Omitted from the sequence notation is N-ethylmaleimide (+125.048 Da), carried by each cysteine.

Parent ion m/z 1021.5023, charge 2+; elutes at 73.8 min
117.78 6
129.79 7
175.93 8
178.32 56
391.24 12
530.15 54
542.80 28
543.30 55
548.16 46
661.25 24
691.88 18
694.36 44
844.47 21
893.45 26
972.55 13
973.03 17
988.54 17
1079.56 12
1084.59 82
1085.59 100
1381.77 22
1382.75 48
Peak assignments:
int. PPPV	391.24
b5-H2O	530.15
y10++	542.80
b5	548.16
b6	661.25
y6	694.36
y10	1084.59
y10 M+1	1085.59
y13	1381.77
Proposed sequence: [Acetyl]-MDDSGLPSLPPPVPPTHSR
Reliability: 0.60
Measured neutral mass: 2040.990 Da

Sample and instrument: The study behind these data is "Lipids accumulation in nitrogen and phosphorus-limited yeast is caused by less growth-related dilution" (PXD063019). Species listed for the study: Yarrowia lipolytica and Rhodotorula toruloides. Recorded for this sample: strain: IFO0880; material: cells; method: label-free data-dependent acquisition, Orbitrap Fusion Lumos. The protease used was trypsin. Spectra were acquired by HCD fragmentation.